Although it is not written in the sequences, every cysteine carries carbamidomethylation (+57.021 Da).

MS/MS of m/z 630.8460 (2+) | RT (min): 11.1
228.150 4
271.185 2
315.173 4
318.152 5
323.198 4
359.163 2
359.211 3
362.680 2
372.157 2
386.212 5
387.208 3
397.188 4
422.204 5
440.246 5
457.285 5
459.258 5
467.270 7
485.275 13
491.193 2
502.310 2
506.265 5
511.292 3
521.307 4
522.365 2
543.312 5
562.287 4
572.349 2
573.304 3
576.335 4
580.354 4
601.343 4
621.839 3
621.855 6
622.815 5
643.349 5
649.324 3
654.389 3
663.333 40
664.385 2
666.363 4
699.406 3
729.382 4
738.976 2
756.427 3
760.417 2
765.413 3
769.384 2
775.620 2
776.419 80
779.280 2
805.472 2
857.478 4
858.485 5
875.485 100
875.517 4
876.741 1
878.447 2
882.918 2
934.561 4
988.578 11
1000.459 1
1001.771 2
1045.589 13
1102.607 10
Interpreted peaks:
y9: 875.485
y8: 776.419
y7: 663.333
y11: 1045.589
b6: 485.275
y10: 988.578
y12: 1102.607
b6-H2O: 467.270
y9-H2O: 857.478
y6: 562.287
b7-H2O: 580.354
b8: 699.406
p-H2O^2: 621.839
b9: 756.427
Possible peptides:
  SAGGIVLTGSAAEK, probability 0.99
Modifications: none; Error: +4.2 ppm; Bonds covered: 8 of 13; Precursor neutral mass: 1259.677 Da; Residues the ladder does not order: S1-A2, S10-K14

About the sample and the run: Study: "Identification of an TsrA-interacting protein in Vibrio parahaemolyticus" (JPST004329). Recorded for this sample: organism: Vibrio parahaemolyticus; strain: RIMD2210633. Digestion enzyme: trypsin.